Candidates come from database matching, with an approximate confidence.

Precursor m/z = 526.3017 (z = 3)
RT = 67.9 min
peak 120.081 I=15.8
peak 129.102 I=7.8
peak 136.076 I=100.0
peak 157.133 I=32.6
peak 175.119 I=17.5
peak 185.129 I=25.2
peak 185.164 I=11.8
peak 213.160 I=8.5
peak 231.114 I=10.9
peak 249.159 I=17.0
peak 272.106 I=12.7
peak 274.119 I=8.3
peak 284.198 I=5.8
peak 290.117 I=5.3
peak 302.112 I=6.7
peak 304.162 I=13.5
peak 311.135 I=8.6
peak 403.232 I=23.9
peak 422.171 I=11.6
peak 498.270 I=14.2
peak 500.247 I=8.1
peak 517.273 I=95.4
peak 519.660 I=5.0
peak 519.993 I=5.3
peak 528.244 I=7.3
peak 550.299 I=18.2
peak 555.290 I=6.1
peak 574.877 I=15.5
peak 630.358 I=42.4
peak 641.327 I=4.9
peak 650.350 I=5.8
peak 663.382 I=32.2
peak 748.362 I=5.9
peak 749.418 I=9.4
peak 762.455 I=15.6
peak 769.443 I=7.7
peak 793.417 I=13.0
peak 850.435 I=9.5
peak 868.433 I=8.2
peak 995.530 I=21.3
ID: ALVLANPEVSLWHK
Confidence: probable
Next best: none
Calculated mass: 1575.8773 Da
From protein: Midasin (Mdn1, A2ANY6)
Protein positions: 234-247
Organism: Mus musculus
Observed mass: 1575.883 Da
Residues whose order the peaks leave open: A1-L2, L4-A5, P7-E8, V9-K14
Peak identities: {"769.443": "y6", "995.530": "y8", "498.270": "y8^2+", "555.290": "y9^2+", "185.129": "b2", "284.198": "b3", "129.102": "y1-18", "157.133": "a2"}

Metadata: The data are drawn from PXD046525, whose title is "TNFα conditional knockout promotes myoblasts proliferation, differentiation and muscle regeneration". The specimen is from Mus musculus. Proteolytic enzyme: trypsin. Note that the data were acquired on Orbitrap Exploris 480 with HCD fragmentation.